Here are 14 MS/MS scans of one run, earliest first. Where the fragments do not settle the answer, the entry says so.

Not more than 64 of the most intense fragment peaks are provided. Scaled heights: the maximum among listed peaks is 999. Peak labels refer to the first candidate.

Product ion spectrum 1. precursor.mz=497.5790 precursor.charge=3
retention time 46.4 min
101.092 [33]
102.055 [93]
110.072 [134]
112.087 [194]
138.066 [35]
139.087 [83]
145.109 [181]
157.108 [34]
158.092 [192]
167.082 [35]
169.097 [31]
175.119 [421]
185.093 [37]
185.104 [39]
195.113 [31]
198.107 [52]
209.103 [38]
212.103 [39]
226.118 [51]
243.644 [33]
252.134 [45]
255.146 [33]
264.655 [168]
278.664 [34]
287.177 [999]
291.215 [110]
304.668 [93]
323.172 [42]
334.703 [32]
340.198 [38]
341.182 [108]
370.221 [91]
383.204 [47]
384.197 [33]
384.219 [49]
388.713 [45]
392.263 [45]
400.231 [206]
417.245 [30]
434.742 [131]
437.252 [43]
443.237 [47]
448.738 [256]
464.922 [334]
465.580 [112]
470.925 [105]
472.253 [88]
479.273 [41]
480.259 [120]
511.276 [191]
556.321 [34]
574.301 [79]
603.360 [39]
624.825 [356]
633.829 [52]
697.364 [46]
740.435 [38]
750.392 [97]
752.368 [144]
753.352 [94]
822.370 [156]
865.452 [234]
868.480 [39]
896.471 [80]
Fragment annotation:
- 102.055: imm(E)
- 112.087: imm(R-NH3)
- 145.109: whole tag
- 157.108: y1-H2O
- 158.092: y1-NH3
- 175.119: y1
- 226.118: internal PGA
- 252.134: internal PPG
- 264.655: b4-H3PO4++
- 323.172: internal PPGA
- 383.204: y4-NH3
- 384.219: b7-H3PO4++
- 400.231: y4
- 448.738: b8-H3PO4++
- 464.922: precursor-H3PO4+++
- 480.259: y5-NH3
- 511.276: y10++
- 574.301: b11-H3PO4++
- 697.364: y7
- 750.392: y8-H2O
- 865.452: y9
- 896.471: b8-H3PO4
Peptide matches: {"(itraq4)-S(ph)ASRPAAEPPGAR": 0.55, "(itraq4)-SAS(ph)RPAAEPPGAR": 0.45}
Too few site-determining ions to place the modification firmly.

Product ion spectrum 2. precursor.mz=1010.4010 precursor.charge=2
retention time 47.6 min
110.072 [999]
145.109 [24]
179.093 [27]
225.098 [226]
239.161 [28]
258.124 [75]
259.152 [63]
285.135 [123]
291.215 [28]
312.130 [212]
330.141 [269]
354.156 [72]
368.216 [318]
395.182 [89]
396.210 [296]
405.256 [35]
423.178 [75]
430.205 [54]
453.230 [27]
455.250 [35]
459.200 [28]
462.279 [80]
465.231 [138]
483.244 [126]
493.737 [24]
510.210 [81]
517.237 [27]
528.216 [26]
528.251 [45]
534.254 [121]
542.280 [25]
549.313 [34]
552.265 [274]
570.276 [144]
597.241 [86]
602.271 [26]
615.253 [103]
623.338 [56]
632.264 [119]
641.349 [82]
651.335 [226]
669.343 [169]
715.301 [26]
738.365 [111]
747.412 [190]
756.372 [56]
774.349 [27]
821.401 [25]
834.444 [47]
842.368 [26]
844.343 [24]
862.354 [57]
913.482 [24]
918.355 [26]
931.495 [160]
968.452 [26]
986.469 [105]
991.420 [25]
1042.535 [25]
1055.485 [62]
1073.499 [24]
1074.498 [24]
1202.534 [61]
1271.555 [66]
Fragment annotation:
- 110.072: imm(H)
- 145.109: whole tag
- 225.098: internal HS
- 259.152: b2
- 285.135: internal FH
- 312.130: y3-H3PO4
- 368.216: a3
- 396.210: b3
- 455.250: a4
- 459.200: y4-H3PO4
- 465.231: b4-H2O
- 483.244: b4
- 493.737: b9++
- 528.251: b10-H2O++
- 542.280: a5
- 552.265: b5-H2O
- 570.276: b5
- 641.349: a6
- 651.335: b6-H2O
- 669.343: b6
- 738.365: b7-H2O
- 756.372: b7
- 968.452: b9-H2O
- 986.469: b9
- 1055.485: b10-H2O
- 1073.499: b10
- 1074.498: b10 isotope
- 1202.534: b11
- 1271.555: b12-H2O
Peptide matches: {"(itraq4)-GGHSSVSTESESSSFHSS(ph)": 0.30, "(itraq4)-GGHSSVSTESES(ph)SSFHSS": 0.25, "(itraq4)-GGHSSVSTESESS(ph)SFHSS": 0.10, "(itraq4)-GGHSSVSTESESSS(ph)FHSS": 0.10}
Too few site-determining ions to place the modification firmly.

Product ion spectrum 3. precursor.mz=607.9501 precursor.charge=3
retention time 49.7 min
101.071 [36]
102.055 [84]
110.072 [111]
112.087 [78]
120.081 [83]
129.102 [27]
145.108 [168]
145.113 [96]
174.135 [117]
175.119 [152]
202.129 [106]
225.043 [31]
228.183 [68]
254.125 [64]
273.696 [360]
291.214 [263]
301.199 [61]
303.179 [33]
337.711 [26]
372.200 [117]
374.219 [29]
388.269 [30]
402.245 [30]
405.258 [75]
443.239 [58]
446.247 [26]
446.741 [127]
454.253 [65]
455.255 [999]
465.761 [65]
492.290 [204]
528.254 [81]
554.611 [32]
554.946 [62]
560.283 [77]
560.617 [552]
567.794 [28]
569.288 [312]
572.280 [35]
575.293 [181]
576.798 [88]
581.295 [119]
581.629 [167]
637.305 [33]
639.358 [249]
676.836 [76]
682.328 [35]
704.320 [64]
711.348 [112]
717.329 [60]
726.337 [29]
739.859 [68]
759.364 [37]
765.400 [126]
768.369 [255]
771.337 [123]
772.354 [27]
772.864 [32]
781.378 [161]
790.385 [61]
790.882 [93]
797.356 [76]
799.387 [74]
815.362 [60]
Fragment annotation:
- 101.071: imm(Q)
- 102.055: imm(E)
- 112.087: imm(R-NH3)
- 120.081: imm(F)
- 145.108: whole tag
- 174.135: a1
- 202.129: b1
- 291.214: y1
- 303.179: b2
- 372.200: b3-H3PO4
- 405.258: y2
- 443.239: b4-H3PO4
- 446.247: y6-H2O++
- 446.741: y6-NH3++
- 455.255: y6++
- 492.290: y3
- 567.794: y8-H2O++
- 572.280: b5-H3PO4
- 575.293: precursor-H3PO4+++
- 576.798: y8++
- 639.358: y4
- 676.836: y10++
- 711.348: y11-H3PO4++
- 717.329: b12-H3PO4++
- 815.362: b7-H3PO4
Peptide matches: {"(itraq4)-GTS(ph)AEQDNRFSNK(itraq4)": 0.99}
Modifications: an iTRAQ 4-plex tag on the N-terminus, phosphorylation on S3 and an iTRAQ 4-plex tag on K13
Explained intensity: 47%
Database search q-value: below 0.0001
Order taken from the database: A4-E5, Q6-D7, N8-R9

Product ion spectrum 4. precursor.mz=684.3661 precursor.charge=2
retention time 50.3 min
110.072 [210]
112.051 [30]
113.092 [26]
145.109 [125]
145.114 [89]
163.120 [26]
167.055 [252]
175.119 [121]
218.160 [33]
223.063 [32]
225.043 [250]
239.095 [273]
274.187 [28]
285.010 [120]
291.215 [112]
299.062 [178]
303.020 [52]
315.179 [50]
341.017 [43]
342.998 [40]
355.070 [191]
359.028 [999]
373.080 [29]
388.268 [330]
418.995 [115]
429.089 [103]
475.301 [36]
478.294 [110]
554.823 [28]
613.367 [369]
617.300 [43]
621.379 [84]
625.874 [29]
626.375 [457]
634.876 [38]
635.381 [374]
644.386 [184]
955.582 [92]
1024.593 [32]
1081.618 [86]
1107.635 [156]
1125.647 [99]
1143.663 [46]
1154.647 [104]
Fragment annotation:
- 145.109: whole tag
- 218.160: a1
- 274.187: y1-NH3
- 291.215: y1
- 315.179: b2-H3PO4
- 388.268: y2
- 475.301: y3
- 478.294: y7++
- 635.381: precursor-H3PO4++
- 955.582: y7
- 1024.593: y8-H3PO4
Peptide matches: {"(itraq4)-TS(ph)PNRLSPK(itraq4)": 0.80, "(itraq4)-T(ph)SPNRLSPK(itraq4)": 0.15}
Too few site-determining ions to place the modification firmly.

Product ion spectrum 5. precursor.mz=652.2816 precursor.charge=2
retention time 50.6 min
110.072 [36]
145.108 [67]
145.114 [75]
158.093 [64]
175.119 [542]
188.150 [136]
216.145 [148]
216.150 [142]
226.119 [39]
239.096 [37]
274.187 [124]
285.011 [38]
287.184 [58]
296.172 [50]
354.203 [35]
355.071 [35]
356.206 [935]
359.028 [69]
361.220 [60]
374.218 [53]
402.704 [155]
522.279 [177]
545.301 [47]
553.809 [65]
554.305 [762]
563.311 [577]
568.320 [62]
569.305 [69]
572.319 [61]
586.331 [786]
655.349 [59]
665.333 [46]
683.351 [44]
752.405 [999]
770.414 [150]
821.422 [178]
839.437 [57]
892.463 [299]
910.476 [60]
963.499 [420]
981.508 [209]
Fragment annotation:
- 145.108: whole tag
- 158.093: y1-NH3
- 175.119: y1
- 188.150: a1
- 216.145: b1
- 226.119: internal PQ
- 274.187: y2
- 287.184: b2
- 356.206: b3-H3PO4
- 361.220: y3
- 568.320: y5-H2O
- 569.305: y5-NH3
- 586.331: y5
- 655.349: y6-H3PO4
- 752.405: y7-H3PO4
Peptide matches: {"(itraq4)-AAS(ph)PS(ph)PQSVR": 0.99}
Modifications: an iTRAQ 4-plex tag on the N-terminus, phosphorylation on S3 and phosphorylation on S5
Explained intensity: 52%
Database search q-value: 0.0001
Order taken from the database: S3-S5, P6-Q7

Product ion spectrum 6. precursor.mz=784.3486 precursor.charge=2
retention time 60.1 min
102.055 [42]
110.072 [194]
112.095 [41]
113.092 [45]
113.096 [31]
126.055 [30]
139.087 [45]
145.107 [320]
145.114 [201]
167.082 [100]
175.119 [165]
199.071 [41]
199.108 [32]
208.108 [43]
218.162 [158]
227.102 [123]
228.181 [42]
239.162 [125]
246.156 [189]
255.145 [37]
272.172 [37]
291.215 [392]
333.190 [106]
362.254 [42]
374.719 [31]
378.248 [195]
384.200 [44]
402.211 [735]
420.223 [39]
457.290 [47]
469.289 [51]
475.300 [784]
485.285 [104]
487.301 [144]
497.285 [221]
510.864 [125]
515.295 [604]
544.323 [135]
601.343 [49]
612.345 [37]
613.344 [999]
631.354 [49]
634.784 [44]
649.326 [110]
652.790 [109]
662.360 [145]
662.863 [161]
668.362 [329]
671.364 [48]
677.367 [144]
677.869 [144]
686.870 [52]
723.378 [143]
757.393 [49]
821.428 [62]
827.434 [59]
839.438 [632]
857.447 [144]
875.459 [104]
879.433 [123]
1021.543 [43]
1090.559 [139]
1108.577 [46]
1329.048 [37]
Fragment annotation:
- 102.055: imm(E)
- 218.162: a1
- 246.156: b1
- 291.215: y1
- 333.190: b2
- 378.248: y2
- 402.211: b3-H3PO4
- 457.290: y3-H2O
- 475.300: y3
- 515.295: b4-H3PO4
- 544.323: y4-H3PO4
- 612.345: b5-H3PO4
- 631.354: y5-H3PO4
- 857.447: y7-H3PO4
Peptide matches: {"(itraq4)-TSS(ph)LPESS(ph)PSK(itraq4)": 0.95}
Modifications: an iTRAQ 4-plex tag on the N-terminus, phosphorylation on S3, phosphorylation on S8 and an iTRAQ 4-plex tag on K11
Explained intensity: 37%
Order taken from the database: S3-S8

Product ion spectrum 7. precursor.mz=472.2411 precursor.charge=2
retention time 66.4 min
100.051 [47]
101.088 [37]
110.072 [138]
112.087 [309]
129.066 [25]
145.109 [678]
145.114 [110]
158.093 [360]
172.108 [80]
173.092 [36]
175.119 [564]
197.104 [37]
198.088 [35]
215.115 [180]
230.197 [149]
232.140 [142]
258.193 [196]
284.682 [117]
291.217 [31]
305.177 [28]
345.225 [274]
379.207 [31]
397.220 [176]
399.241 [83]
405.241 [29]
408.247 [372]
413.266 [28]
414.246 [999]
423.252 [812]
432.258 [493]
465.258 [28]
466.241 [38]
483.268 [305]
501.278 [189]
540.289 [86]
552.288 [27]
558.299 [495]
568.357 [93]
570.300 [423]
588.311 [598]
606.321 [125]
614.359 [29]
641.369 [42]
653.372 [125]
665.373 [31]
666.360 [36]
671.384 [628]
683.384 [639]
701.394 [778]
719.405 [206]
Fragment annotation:
- 112.087: imm(R-NH3)
- 145.109: whole tag
- 158.093: y1-NH3
- 175.119: y1
- 215.115: y2-NH3
- 230.197: a1
- 232.140: y2
- 258.193: b1
- 345.225: b2
- 414.246: b3-H3PO4
- 423.252: precursor-H3PO4++
- 432.258: y4
- 501.278: b4-H3PO4
- 588.311: y6-H3PO4
- 614.359: b5-H3PO4
- 671.384: b6-H3PO4
Peptide matches: {"(itraq4)-LSS(ph)SLGR": 0.75, "(itraq4)-LS(ph)SSLGR": 0.15, "(itraq4)-LSS(ph)SGLR": 0.05}

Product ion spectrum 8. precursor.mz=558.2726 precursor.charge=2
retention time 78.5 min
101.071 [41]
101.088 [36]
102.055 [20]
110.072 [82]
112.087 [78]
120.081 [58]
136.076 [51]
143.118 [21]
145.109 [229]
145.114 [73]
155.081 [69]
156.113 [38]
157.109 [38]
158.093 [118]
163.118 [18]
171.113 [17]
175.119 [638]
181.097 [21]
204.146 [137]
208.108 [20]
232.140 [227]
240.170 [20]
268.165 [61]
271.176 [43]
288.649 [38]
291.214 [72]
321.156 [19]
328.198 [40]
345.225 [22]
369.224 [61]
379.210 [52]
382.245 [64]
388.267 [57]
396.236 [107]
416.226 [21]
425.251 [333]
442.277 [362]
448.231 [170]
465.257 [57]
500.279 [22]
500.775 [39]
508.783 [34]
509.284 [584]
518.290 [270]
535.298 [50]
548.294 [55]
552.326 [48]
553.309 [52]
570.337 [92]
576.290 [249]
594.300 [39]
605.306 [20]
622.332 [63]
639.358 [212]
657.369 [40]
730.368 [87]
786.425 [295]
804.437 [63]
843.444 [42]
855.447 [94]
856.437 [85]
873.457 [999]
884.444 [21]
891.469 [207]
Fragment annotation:
- 101.071: imm(Q)
- 112.087: imm(R-NH3)
- 120.081: imm(F)
- 143.118: internal GL-CO
- 145.109: whole tag
- 155.081: internal PG
- 157.109: y1-H2O
- 158.093: y1-NH3
- 171.113: internal GL
- 175.119: y1
- 204.146: a1
- 232.140: b1
- 268.165: internal PGL
- 271.176: y2-NH3
- 328.198: y3-NH3
- 345.225: y3
- 379.210: b2
- 425.251: y4-NH3
- 442.277: y4
- 448.231: b3-H3PO4
- 509.284: precursor-H3PO4++
- 553.309: y5-NH3
- 570.337: y5
- 576.290: b4-H3PO4
- 639.358: y6-H3PO4
- 730.368: b6-H3PO4
- 786.425: y7-H3PO4
- 843.444: b7-H3PO4
Peptide matches: {"(itraq4)-SFS(ph)QPGLR": 0.99}
Modifications: an iTRAQ 4-plex tag on the N-terminus and phosphorylation on S3
Explained intensity: 59%
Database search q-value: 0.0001
Order taken from the database: G6-L7

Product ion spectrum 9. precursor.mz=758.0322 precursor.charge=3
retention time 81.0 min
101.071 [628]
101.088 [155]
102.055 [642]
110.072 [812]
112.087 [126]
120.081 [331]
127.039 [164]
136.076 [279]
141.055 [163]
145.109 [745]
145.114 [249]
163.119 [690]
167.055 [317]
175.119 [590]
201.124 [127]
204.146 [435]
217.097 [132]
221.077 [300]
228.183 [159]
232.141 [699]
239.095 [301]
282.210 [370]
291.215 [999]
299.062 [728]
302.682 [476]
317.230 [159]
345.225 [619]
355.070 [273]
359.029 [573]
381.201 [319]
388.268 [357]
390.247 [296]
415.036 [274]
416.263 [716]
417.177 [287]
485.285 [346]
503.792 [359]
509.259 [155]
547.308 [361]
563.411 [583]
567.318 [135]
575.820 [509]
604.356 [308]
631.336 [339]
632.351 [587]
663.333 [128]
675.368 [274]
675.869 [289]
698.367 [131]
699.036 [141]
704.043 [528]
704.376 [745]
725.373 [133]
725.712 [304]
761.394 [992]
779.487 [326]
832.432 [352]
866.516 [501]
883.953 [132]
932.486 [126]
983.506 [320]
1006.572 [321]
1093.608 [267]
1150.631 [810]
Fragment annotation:
- 101.071: imm(Q)
- 102.055: imm(E)
- 120.081: imm(F)
- 145.109: whole tag
- 204.146: a1
- 232.141: b1
- 282.210: y2++
- 291.215: y1
- 317.230: a2
- 345.225: b2
- 388.268: a3
- 390.247: y4++
- 416.263: b3
- 485.285: b4-H3PO4
- 563.411: y2
- 632.351: b5-H3PO4
- 663.333: y10-NH3++
- 698.367: y11-H2O++
- 725.373: precursor-H3PO4+++
- 725.712: precursor-H3PO4+++ isotope
- 761.394: b6-H3PO4
- 779.487: y4
- 832.432: b7-H3PO4
- 866.516: y5
- 1006.572: y7-CH4SO
- 1093.608: y8-CH4SO
- 1150.631: y9-CH4SO
Peptide matches: {"(itraq4)-SLAS(ph)FEAQGSGM(ox)SSEK(itraq4)K(itraq4)": 0.99}
Modifications: an iTRAQ 4-plex tag on the N-terminus, phosphorylation on S4, oxidation on M12, an iTRAQ 4-plex tag on K16 and an iTRAQ 4-plex tag on K17
Explained intensity: 51%
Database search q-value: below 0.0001
Order taken from the database: S4-M12, S14-E15

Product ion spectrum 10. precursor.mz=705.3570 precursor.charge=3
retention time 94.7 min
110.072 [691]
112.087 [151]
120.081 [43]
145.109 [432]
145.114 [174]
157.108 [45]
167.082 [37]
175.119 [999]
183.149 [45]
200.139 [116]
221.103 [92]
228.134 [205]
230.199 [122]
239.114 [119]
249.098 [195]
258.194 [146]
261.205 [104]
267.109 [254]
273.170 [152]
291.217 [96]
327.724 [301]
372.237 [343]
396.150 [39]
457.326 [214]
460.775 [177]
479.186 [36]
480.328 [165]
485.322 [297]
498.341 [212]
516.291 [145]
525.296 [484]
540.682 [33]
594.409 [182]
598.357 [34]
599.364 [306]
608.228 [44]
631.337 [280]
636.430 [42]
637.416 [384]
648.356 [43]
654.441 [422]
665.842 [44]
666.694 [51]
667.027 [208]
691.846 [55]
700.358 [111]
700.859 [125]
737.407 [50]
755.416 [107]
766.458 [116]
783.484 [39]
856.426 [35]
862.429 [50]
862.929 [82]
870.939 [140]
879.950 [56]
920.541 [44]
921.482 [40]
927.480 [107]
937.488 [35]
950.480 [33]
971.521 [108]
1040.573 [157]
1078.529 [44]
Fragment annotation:
- 110.072: imm(H)
- 112.087: imm(R-NH3)
- 145.109: whole tag
- 157.108: y1-H2O
- 175.119: y1
- 200.139: internal NI-CO
- 228.134: internal NI
- 230.199: a1
- 239.114: internal EH-CO
- 249.098: internal EH-H2O
- 258.194: b1
- 267.109: internal EH
- 327.724: y5++
- 372.237: b2
- 396.150: internal EHE
- 457.326: a3
- 460.775: y7++
- 479.186: internal PDEH
- 480.328: internal PLLR
- 485.322: b3
- 516.291: y8-H2O++
- 525.296: y8++
- 599.364: b4
- 608.228: internal PDEHE
- 631.337: y10++
- 637.416: y5-NH3
- 654.441: y5
- 665.842: y11-H3PO4++
- 755.416: b6-H3PO4
- 766.458: y6-NH3
- 783.484: y6
- 879.950: y15-H3PO4++
- 920.541: y7
- 921.482: b15-H3PO4++
Peptide matches: {"(itraq4)-LNINSS(ph)PDEHEPLLRR": 0.90, "(itraq4)-LNINS(ph)SPDEHEPLLRR": 0.05}
Too few site-determining ions to place the modification firmly.
Modifications: an iTRAQ 4-plex tag on the N-terminus and phosphorylation on S6
Explained intensity: 74%
Order taken from the database: S5-S6, P7-D8, P12-R15

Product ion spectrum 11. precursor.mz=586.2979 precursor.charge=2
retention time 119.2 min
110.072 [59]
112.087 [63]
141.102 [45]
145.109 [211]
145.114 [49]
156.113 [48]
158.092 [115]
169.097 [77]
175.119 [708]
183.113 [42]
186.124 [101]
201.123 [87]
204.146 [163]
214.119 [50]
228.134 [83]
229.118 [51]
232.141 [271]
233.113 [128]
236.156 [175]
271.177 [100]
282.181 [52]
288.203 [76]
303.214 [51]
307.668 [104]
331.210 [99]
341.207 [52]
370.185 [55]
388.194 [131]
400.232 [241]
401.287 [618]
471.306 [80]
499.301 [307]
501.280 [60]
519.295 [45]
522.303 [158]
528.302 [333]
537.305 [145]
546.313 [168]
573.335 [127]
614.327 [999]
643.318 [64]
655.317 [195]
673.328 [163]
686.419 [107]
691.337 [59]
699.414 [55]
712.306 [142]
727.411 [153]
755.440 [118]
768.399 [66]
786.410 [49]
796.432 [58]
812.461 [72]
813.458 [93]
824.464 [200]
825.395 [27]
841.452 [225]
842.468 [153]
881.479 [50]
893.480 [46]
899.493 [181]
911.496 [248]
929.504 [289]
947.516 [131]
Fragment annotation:
- 112.087: imm(R-NH3)
- 145.109: whole tag
- 158.092: y1-NH3
- 175.119: y1
- 204.146: a1
- 232.141: b1
- 271.177: y2-NH3
- 288.203: y2
- 388.194: b3-H3PO4
- 401.287: y3
- 501.280: b4-H3PO4
- 537.305: precursor-H3PO4++
- 573.335: y5
- 673.328: b6-H3PO4
- 686.419: y6
- 755.440: y7-H3PO4
- 786.410: b7-H3PO4
- 842.468: y8-H3PO4
- 899.493: b8-H3PO4
Peptide matches: {"(itraq4)-SSS(ph)LGDLLR": 0.90, "(itraq4)-SS(ph)SLGDLLR": 0.05}
Too few site-determining ions to place the modification firmly.
Modifications: an iTRAQ 4-plex tag on the N-terminus and phosphorylation on S3
Explained intensity: 38%
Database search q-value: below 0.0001
Order taken from the database: S2-S3, G5-D6

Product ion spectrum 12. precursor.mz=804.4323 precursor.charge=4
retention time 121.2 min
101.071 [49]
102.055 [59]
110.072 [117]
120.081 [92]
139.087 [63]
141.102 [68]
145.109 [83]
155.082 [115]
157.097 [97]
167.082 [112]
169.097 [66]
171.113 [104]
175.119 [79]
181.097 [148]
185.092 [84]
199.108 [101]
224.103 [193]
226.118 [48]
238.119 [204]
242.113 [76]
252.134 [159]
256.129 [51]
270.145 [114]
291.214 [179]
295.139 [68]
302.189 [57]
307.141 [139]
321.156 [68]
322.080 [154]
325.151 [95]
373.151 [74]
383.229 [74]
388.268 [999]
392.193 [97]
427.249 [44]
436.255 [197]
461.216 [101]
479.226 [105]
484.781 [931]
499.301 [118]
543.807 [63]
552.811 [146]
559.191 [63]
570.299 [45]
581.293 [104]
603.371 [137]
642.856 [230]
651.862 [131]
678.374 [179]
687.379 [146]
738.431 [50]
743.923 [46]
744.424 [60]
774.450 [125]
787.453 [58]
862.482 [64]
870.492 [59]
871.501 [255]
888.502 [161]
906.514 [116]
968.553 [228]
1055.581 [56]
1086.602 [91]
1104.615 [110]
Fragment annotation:
- 102.055: imm(E)
- 141.102: internal AP-CO
- 145.109: whole tag
- 155.082: internal PG
- 157.097: internal SP-CO
- 167.082: internal SP-H2O
- 169.097: internal AP
- 171.113: internal TP-CO
- 181.097: internal TP-H2O
- 185.092: internal SP
- 199.108: internal TP
- 224.103: internal PGS-H2O
- 226.118: internal APG
- 238.119: internal PAS-H2O
- 242.113: internal PGS
- 252.134: internal PPG
- 256.129: internal PAS
- 270.145: internal PTA
- 291.214: y1
- 302.189: b3++
- 322.080: internal PGS(ph)
- 383.229: internal PTAI
- 388.268: y2
- 427.249: y7-H2O++
- 436.255: y7++
- 484.781: y8++
- 499.301: y3-H2O
- 543.807: b8-H2O++
- 552.811: b8++
- 581.293: internal PPGSLE
- 603.371: b3
- 642.856: b10-H2O++
- 651.862: b10++
- 678.374: b11-H2O++
- 687.379: b11++
- 743.923: b12++
- 744.424: b12++ isotope
- 774.450: y6
- 787.453: b5-H2O
- 871.501: y7
- 888.502: b6-H2O
- 906.514: b6
- 968.553: y8
- 1055.581: y9
- 1086.602: b8-H2O
- 1104.615: b8
Peptide matches: {"(itraq4)-K(itraq4)ADTTTPTPTAILAPGS(ph)PASPPGSLEPK(itraq4)": 0.85}
Modifications: an iTRAQ 4-plex tag on the N-terminus, an iTRAQ 4-plex tag on K1, phosphorylation on S17 and an iTRAQ 4-plex tag on K28
Explained intensity: 83%
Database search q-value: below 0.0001
Order taken from the database: K1-D3, P7-T8, P9-T10, L13-A19, G23-E26

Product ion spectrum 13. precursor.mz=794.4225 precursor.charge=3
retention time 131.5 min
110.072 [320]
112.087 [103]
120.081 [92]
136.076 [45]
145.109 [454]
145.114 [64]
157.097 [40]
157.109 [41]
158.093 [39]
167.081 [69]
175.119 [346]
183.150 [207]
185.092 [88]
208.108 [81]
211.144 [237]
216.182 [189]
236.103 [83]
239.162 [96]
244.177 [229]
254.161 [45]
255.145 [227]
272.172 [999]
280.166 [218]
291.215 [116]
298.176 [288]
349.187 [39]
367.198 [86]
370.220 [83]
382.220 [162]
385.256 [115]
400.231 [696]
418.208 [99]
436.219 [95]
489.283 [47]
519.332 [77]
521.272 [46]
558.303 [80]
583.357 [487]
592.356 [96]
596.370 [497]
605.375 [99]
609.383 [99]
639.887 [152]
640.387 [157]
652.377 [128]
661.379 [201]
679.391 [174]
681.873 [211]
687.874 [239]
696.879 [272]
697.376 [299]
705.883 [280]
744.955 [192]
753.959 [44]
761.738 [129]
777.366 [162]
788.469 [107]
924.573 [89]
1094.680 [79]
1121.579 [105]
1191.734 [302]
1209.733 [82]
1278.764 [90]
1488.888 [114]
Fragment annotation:
- 112.087: imm(R-NH3)
- 145.109: whole tag
- 157.097: internal SP-CO
- 157.109: y1-H2O
- 158.093: y1-NH3
- 167.081: internal SP-H2O
- 175.119: y1
- 183.150: internal PL-CO
- 185.092: internal SP
- 211.144: internal PL
- 216.182: a1
- 244.177: b1
- 254.161: y2-H2O
- 255.145: y2-NH3
- 272.172: y2
- 280.166: internal PLS-H2O
- 298.176: internal PLS
- 385.256: y3
- 400.231: b3-H3PO4
- 519.332: y8-H3PO4++
- 583.357: y5
- 596.370: y10-H3PO4++
- 639.887: y11-H3PO4++
- 640.387: y11-H3PO4++ isotope
- 652.377: y6-H3PO4
- 744.955: y13-H3PO4++
- 777.366: b6-H2O
- 788.469: y14-H3PO4++
- 924.573: y7-H3PO4
- 1094.680: y9-H3PO4
- 1191.734: y10-H3PO4
- 1278.764: y11-H3PO4
Peptide matches: {"(itraq4)-VSS(ph)PLSPLSPGIK(itraq4)S(ph)PTIPR": 0.85, "(itraq4)-VS(ph)SPLSPLSPGIK(itraq4)S(ph)PTIPR": 0.10}
Too few site-determining ions to place the modification firmly.
Modifications: an iTRAQ 4-plex tag on the N-terminus, phosphorylation on S3, an iTRAQ 4-plex tag on K13 and phosphorylation on S14
Explained intensity: 64%
Order taken from the database: S2-S14, P15-T16

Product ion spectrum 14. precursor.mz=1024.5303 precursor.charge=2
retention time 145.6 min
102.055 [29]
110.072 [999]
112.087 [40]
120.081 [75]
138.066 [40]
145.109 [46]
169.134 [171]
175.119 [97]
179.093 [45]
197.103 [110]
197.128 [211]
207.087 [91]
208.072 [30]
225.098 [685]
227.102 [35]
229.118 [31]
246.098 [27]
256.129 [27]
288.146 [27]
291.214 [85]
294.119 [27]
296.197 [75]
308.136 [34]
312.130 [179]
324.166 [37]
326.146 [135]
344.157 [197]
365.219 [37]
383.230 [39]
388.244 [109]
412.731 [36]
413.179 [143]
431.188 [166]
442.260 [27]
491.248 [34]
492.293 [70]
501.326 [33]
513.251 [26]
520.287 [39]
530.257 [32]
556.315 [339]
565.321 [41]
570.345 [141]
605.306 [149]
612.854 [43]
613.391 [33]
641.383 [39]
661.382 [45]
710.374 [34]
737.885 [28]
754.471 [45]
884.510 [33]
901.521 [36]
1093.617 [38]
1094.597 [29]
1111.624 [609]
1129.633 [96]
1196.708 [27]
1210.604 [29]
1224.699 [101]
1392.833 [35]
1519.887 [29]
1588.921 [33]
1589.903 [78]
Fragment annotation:
- 102.055: y1-H2O
- 110.072: imm(H)
- 112.087: imm(R-NH3)
- 145.109: whole tag
- 169.134: internal PV-CO
- 197.103: internal SH-CO
- 197.128: internal PV
- 207.087: internal SH-H2O
- 225.098: internal SH
- 229.118: internal ID
- 294.119: internal SHS-H2O
- 296.197: internal PVV
- 312.130: internal SHS
- 324.166: internal VSH
- 326.146: y3-H2O
- 344.157: y3
- 383.230: internal PVVS
- 388.244: b2
- 413.179: y4-H2O
- 431.188: y4
- 501.326: b3
- 520.287: internal PVVSH
- 530.257: y5
- 556.315: b9-H3PO4++
- 570.345: b4-H3PO4
- 605.306: b9++
- 612.854: b10-H3PO4++
- 641.383: b5-H3PO4
- 661.382: b11-H3PO4++
- 710.374: b11++
- 754.471: b6-H3PO4
- 1111.624: b9-H3PO4
- 1224.699: b10-H3PO4
- 1519.887: b13-H3PO4
Peptide matches: {"(itraq4)-SRLS(ph)AIEIDIPVVSHST": 0.98}
Modifications: an iTRAQ 4-plex tag on the N-terminus and phosphorylation on S4
Explained intensity: 80%
Order taken from the database: S1-R2, S4-D9, I10-P11, H15-T17

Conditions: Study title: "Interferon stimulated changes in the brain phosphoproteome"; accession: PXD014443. The sample was taken from Mus musculus. Recorded for this sample: material: primary astrocytes; extract: singly phosphorylated peptides; fraction: 2. The enzyme used for digestion was trypsin. Data were collected on Q Exactive.